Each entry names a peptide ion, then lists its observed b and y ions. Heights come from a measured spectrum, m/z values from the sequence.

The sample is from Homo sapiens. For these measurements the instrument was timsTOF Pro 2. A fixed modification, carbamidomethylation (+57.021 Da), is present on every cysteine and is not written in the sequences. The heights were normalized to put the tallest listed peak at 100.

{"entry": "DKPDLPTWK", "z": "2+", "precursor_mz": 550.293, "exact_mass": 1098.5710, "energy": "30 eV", "mass": [244.129, 333.192, 341.182, 434.240, 456.209, 531.293, 569.293, 644.377, 666.346, 759.404, 767.393, 856.456, 953.473], "ab": [16, 11, 4, 16, 25, 100, 14, 55, 7, 23, 9, 82, 9], "ann": ["b2", "y2", "b3", "y3", "b4", "y4", "b5", "y5", "b6", "y6", "b7", "y7", "b8"]}

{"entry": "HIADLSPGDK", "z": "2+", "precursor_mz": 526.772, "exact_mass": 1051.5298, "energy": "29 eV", "mass": [251.150, 262.140, 319.161, 322.187, 416.214, 437.214, 503.246, 550.298, 616.330, 637.330, 731.357, 734.383, 791.405, 802.394, 906.432, 915.478], "ab": [48, 23, 26, 15, 100, 35, 27, 40, 12, 37, 19, 16, 19, 56, 19, 28], "ann": ["b2", "y2", "y3", "b3", "y4", "b4", "y5", "b5", "y6", "b6", "y7", "b7", "b8", "y8", "b9", "y9"]}

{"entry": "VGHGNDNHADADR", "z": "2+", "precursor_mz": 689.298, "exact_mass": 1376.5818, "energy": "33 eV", "mass": [294.156, 361.183, 465.220, 476.210, 547.247, 580.247, 684.306, 694.290, 798.349, 902.386, 913.376, 1017.413, 1027.419, 1084.440, 1203.477], "ab": [50, 44, 48, 54, 56, 70, 48, 48, 100, 42, 50, 88, 20, 26, 52], "ann": ["b3", "y3", "b5", "y4", "y5", "b6", "y6", "b7", "y7", "b9", "y8", "b10", "y9", "y10", "b12"]}

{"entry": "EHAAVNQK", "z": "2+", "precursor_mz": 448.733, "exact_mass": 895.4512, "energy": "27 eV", "mass": [267.109, 275.171, 338.146, 389.214, 409.183, 488.283, 508.251, 559.320, 622.294, 630.357], "ab": [64, 46, 46, 61, 73, 37, 21, 77, 45, 100], "ann": ["b2", "y2", "b3", "y3", "b4", "y4", "b5", "y5", "b6", "y6"]}

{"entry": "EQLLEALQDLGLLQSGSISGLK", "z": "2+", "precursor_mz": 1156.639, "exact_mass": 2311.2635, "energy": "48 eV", "mass": [258.108, 260.197, 317.218, 371.193, 404.250, 484.277, 517.334, 604.366, 613.319, 661.388, 684.356, 748.420, 797.440, 876.479, 925.499, 989.563, 1040.526, 1102.647, 1153.610, 1159.668, 1210.631, 1272.752, 1323.715], "ab": [53, 30, 64, 100, 78, 37, 43, 33, 72, 28, 96, 88, 57, 92, 58, 53, 47, 11, 29, 54, 11, 16, 11], "ann": ["b2", "y2", "y3", "b3", "y4", "b4", "y5", "y6", "b5", "y7", "b6", "y8", "b7", "y9", "b8", "y10", "b9", "y11", "b10", "y12", "b11", "y13", "b12"]}